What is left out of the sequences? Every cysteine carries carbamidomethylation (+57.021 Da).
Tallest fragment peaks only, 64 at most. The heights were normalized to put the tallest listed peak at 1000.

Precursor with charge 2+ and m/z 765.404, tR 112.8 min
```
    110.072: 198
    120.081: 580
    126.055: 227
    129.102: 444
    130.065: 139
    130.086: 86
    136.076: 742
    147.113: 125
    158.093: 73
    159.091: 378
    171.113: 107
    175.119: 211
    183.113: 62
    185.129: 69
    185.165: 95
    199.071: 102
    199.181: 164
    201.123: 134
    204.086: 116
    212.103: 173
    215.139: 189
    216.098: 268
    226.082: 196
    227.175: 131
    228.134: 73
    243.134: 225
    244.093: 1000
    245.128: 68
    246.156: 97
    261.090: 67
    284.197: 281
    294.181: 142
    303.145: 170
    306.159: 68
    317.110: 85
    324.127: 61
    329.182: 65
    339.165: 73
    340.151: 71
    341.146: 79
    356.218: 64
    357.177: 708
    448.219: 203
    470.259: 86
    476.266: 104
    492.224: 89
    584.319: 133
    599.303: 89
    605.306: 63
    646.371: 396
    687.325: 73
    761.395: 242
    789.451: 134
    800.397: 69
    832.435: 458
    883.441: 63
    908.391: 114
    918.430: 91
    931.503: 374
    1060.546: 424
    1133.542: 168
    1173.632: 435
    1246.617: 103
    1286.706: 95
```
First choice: NEILEVADGIMVAR
Confidence in the match: 99%
Modifications: none
Calculated mass: 1528.7919 Da
Intensity explained: 51%
Bond coverage: 10 of 13
Protein's organism: Nematostella vectensis
Order taken from the database: N1-E2, G9-I10, M11-V12
Labelled peaks:
ion	m/z
b2	244.093
b3	357.177
y8	832.435
y11	1173.632
y10	1060.546
y6	646.371
y9	931.503
a2	216.098
y7	761.395
internal-EI	243.134
y1	175.119
b2-H2O	226.082
internal-EI-CO	215.139
internal-IL-CO	199.181
internal-IL	227.175
internal-VA	171.113
y4	476.266
y2	246.156
y12	1286.706
b5	599.303
b4	470.259
b3-H2O	339.165
y1-NH3	158.093
b3-NH3	340.151
a3	329.182
internal-EIL	356.218

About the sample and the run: Sample origin: Nematostella vectensis. Peptides were generated by digestion with trypsin. Fragmentation by HCD; spectra measured on Q Exactive.